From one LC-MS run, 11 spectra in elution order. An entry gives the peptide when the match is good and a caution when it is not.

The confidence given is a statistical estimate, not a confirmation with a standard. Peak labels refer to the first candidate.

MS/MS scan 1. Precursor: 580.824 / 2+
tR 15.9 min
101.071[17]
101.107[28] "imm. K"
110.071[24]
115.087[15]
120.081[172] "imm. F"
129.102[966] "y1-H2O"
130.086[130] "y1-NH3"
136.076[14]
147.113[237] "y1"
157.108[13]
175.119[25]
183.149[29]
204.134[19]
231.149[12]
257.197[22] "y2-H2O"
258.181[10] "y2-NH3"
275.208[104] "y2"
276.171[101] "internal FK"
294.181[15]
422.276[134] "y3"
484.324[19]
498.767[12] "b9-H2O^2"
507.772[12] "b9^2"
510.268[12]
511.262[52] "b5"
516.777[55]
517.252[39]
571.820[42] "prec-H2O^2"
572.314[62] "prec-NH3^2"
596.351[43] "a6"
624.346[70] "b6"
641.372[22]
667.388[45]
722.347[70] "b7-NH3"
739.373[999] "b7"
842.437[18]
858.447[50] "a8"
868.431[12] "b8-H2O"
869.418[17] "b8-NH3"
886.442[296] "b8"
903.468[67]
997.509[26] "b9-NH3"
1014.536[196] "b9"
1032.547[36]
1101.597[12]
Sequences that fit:
  RID(-h2o)GSLDFKK: 55%
  RIDGS(-h2o)LDFKK: 30%
  something unlisted: 15%
The doubt is over which residue is modified.
From protein: Fibrinogen gamma chain (Fgg, Q8VCM7)

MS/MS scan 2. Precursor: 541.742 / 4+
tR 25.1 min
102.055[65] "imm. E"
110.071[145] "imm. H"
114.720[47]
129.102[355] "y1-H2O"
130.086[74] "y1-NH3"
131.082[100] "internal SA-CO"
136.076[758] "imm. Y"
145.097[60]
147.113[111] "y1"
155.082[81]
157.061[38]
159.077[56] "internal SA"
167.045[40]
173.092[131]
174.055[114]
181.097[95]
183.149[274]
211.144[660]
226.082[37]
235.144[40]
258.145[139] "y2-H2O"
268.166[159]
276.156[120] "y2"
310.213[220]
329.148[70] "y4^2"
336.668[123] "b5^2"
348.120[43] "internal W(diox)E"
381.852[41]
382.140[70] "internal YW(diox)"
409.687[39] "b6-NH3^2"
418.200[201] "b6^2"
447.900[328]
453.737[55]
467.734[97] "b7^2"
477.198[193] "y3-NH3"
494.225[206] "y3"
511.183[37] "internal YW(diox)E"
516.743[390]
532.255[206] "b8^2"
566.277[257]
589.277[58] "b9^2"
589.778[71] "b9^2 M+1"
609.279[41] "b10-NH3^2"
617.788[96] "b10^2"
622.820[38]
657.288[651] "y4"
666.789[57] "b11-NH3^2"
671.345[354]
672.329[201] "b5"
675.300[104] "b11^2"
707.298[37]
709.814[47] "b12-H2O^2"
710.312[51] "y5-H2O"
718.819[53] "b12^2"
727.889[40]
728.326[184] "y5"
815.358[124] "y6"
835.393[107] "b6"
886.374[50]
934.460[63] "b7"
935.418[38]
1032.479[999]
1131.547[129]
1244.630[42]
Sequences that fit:
  KC(cam)VFHYVENGDSAYW(diox)EK: 90%
Mods: carbamidomethylation on C2 and dioxidation on W15; Monoisotopic mass: 2162.9368 Da; Share of listed intensity explained: 52%; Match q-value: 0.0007

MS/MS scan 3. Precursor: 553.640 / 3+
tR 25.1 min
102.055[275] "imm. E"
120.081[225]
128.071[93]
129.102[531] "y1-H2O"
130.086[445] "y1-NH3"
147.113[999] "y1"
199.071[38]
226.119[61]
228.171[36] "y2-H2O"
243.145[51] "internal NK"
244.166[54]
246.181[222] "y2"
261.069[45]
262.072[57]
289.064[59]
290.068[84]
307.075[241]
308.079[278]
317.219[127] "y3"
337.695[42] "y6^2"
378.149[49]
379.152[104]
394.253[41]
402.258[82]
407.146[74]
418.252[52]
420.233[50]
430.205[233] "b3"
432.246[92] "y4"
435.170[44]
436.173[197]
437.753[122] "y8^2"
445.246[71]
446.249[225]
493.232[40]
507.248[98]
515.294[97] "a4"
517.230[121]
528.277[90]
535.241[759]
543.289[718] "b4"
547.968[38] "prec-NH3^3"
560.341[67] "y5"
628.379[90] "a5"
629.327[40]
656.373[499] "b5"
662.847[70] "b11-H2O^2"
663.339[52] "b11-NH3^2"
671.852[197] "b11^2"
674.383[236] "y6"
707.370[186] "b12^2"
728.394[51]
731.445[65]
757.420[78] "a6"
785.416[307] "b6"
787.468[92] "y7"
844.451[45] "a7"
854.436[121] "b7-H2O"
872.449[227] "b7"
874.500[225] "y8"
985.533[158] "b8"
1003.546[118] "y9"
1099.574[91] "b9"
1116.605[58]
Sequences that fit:
  RSE(cam)LLESLNKDAVK: 35%
  (cam)-RSELLESLNKDAVK: 35%
  something unlisted: 30%
The doubt is over which residue is modified.

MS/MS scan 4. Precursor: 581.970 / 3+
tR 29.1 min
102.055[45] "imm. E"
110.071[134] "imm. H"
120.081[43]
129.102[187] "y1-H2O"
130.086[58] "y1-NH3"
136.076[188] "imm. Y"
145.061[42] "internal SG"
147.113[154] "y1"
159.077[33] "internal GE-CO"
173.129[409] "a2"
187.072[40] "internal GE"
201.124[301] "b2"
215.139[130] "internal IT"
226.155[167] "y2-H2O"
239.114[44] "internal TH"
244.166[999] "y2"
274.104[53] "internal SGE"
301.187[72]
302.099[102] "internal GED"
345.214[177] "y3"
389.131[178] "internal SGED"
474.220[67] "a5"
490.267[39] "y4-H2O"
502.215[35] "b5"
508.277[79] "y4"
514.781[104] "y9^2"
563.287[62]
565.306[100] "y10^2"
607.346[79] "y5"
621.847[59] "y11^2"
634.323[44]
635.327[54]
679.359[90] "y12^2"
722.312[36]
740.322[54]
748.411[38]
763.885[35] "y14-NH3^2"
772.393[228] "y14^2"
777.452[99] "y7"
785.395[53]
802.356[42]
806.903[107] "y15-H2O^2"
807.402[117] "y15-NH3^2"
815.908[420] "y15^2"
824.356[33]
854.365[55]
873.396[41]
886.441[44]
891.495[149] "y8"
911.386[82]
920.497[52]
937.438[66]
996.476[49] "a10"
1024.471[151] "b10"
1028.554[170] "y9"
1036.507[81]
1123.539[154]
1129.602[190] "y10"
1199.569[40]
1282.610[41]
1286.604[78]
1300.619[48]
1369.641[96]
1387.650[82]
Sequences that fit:
  ISGEDITHNGIVYTPK: 99%
Mods: none; Monoisotopic mass: 1742.8839 Da; Share of listed intensity explained: 80%; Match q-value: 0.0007; From protein: Pregnancy zone protein (Pzp, Q61838); Termini: one end was not made by the enzyme

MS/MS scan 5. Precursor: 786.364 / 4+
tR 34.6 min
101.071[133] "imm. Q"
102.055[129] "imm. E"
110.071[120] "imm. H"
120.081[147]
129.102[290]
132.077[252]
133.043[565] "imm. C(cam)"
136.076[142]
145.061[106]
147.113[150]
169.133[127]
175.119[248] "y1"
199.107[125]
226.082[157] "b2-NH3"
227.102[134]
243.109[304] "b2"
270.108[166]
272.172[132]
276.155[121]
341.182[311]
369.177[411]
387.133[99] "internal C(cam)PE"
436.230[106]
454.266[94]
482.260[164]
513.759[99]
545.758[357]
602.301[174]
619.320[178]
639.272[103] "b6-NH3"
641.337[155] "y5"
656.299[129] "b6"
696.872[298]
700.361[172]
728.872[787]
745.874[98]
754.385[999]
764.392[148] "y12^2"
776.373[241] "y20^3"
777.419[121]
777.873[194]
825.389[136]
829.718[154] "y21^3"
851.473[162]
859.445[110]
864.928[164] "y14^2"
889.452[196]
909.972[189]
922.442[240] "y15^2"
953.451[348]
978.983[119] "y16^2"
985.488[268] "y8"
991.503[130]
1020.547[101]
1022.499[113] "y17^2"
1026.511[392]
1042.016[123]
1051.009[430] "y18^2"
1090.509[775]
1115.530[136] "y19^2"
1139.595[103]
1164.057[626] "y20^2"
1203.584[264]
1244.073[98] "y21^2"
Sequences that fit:
  NQQEGVC(cam)PEGSIDNSPVKW(diox)C(cam)ALSHLER: 85%
  something unlisted: 15%
Mods: carbamidomethylation on C7, dioxidation on W19 and carbamidomethylation on C20; Monoisotopic mass: 3141.4244 Da; Share of listed intensity explained: 34%; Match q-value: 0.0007; From protein: Serotransferrin (Tf, Q921I1)

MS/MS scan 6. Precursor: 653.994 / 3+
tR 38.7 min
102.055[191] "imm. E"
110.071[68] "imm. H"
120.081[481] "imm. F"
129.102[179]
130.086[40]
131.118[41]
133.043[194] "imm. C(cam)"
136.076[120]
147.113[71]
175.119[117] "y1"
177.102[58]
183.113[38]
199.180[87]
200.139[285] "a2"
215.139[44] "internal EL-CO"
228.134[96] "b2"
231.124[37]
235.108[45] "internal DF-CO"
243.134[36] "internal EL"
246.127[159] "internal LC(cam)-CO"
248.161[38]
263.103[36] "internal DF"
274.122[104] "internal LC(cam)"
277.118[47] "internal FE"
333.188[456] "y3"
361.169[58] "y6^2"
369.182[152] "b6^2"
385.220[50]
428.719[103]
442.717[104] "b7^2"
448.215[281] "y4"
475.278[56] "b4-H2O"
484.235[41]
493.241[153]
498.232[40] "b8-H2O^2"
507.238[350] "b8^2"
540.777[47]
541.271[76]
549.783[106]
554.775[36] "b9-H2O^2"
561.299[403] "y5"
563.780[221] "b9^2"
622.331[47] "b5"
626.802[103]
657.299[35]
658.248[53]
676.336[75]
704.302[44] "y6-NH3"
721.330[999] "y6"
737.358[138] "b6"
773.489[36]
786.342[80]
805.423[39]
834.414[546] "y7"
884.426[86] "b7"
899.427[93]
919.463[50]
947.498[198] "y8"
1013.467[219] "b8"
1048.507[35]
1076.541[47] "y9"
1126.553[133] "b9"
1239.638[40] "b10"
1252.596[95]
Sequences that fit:
  (cam)-GLKHEDFELLC(cam)LDGTR: 55%
  GLKH(cam)EDFELLC(cam)LDGTR: 10%
  something unlisted: 35%
The doubt is over which residue is modified.

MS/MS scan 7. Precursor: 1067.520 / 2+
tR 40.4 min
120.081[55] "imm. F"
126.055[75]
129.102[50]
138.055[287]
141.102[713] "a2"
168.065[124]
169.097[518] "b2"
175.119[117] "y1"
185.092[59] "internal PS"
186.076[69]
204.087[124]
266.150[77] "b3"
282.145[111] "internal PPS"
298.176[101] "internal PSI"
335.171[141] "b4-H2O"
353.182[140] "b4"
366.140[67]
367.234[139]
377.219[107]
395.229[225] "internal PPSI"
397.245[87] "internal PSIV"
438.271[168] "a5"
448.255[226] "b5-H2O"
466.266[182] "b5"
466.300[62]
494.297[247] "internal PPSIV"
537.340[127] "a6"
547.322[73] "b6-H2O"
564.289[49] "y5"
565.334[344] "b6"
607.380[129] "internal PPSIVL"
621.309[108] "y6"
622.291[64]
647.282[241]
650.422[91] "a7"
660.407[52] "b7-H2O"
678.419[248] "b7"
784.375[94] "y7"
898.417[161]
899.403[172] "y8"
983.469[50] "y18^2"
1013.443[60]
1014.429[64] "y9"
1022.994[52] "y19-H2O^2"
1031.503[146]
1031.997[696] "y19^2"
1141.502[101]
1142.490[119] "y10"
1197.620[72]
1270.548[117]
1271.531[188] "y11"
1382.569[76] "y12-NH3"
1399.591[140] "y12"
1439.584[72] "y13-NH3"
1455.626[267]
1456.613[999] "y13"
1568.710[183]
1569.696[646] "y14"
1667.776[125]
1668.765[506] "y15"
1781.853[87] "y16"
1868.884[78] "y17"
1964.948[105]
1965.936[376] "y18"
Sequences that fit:
  APPSIVLGQEQDN(deam)YGGGFQR: 70%
  APPSIVLGQEQ(deam)DNYGGGFQR: 15%
  something unlisted: 15%
The doubt is over which residue is modified.
From protein: Serum amyloid P-component (Apcs, P12246)

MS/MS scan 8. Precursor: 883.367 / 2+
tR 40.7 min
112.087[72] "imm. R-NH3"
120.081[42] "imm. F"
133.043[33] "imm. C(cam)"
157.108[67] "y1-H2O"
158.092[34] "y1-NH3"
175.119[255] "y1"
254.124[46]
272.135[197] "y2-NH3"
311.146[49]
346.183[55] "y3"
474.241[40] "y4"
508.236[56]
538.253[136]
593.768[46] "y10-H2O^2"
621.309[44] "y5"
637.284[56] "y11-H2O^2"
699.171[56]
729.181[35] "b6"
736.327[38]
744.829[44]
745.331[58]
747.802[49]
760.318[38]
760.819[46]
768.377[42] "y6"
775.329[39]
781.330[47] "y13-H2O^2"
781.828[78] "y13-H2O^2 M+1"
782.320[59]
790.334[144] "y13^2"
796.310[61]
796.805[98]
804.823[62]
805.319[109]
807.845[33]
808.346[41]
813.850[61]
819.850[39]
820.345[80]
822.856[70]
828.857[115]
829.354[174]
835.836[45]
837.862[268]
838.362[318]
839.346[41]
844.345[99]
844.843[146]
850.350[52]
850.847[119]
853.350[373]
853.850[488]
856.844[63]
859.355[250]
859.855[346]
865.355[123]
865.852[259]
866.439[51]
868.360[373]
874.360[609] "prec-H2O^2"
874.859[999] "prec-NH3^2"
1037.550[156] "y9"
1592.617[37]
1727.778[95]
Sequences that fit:
  GEC(cam)QSEGVLFFQGNR, carrying a calcium ion in place of two protons (+37.947 Da) at an undetermined site: 90%

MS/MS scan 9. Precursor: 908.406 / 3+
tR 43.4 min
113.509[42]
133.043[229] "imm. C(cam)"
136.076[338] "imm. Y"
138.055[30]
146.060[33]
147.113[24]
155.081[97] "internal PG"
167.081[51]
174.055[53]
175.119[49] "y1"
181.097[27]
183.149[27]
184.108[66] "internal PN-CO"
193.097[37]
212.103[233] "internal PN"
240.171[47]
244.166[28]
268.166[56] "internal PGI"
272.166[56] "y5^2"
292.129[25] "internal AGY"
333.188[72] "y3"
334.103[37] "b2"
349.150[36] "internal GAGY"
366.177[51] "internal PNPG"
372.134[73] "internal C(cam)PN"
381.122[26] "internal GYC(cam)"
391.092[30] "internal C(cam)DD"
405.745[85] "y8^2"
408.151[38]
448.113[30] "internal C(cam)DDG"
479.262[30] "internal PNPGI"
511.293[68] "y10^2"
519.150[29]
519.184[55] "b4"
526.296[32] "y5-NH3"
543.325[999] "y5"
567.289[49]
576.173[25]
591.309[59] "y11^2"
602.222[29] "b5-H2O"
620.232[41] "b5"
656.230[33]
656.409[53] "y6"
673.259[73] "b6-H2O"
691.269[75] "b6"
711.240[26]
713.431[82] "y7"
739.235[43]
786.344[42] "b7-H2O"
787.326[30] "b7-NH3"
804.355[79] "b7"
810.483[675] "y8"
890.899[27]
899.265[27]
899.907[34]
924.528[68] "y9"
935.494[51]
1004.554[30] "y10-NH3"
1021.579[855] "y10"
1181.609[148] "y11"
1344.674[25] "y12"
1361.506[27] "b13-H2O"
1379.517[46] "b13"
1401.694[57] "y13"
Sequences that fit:
  W(diox)DGQTAIC(cam)DDGAGYC(cam)PNPGIPIGTR: 85%
  something unlisted: 15%
Mods: dioxidation on W1, carbamidomethylation on C8 and carbamidomethylation on C15; Monoisotopic mass: 2722.1752 Da; Share of listed intensity explained: 87%; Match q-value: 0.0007

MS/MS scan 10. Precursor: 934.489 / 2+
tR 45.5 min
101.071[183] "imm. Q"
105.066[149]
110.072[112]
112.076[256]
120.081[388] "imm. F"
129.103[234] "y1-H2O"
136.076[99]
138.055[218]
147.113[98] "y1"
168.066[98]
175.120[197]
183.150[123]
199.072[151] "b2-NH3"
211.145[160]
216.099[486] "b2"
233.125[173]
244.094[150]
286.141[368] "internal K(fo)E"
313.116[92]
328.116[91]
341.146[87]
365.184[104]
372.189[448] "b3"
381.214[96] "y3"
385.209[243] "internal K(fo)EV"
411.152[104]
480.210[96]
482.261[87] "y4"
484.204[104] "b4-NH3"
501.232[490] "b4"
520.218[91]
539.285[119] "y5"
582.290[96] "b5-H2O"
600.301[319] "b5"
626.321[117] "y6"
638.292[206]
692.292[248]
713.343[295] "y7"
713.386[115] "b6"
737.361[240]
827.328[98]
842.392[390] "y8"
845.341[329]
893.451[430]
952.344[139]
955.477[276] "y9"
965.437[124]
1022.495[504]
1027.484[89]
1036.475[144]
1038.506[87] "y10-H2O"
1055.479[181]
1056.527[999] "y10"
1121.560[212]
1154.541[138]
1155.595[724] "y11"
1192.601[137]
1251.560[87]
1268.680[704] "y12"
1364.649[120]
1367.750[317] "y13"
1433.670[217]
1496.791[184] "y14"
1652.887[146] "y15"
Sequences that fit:
  SQK(fo)EVLVTIESSGTFSK: 90%
Mods: formylation on K3; Monoisotopic mass: 1866.9575 Da; Share of listed intensity explained: 58%; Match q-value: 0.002; From protein: Pregnancy zone protein (Pzp, Q61838)

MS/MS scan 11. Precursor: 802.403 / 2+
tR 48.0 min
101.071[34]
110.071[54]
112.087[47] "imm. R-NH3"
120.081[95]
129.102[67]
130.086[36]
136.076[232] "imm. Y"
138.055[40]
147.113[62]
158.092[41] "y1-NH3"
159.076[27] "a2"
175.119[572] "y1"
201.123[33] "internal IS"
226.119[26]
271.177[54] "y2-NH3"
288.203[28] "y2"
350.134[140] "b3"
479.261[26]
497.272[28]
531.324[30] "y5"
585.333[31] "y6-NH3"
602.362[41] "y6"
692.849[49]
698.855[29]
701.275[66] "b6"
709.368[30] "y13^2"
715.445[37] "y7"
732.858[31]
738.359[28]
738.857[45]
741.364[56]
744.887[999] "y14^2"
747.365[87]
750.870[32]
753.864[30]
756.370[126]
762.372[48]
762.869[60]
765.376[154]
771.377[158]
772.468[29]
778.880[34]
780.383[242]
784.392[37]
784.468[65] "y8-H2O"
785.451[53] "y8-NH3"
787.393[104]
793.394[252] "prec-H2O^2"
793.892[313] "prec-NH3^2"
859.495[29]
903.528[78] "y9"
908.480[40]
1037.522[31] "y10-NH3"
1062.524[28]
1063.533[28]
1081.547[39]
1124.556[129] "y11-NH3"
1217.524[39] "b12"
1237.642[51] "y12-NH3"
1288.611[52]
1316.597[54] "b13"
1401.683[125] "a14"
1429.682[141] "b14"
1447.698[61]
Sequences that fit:
  DAYISETSIAGSVLR, carrying a sodium ion in place of a proton (+21.982 Da) at an undetermined site: 90%
From protein: Coagulation factor XIII B chain (F13b, Q07968)

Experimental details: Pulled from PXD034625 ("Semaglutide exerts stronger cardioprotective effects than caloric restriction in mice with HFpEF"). The origin of the sample is Mus musculus. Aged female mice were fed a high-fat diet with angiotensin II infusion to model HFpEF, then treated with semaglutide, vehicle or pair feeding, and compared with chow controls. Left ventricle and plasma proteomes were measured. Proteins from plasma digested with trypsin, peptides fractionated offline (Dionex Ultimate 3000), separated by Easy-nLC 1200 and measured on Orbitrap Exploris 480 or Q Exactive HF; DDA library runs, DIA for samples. Sample details: material: blood plasma. Proteins were digested with trypsin. Tandem mass spectra were obtained by HCD.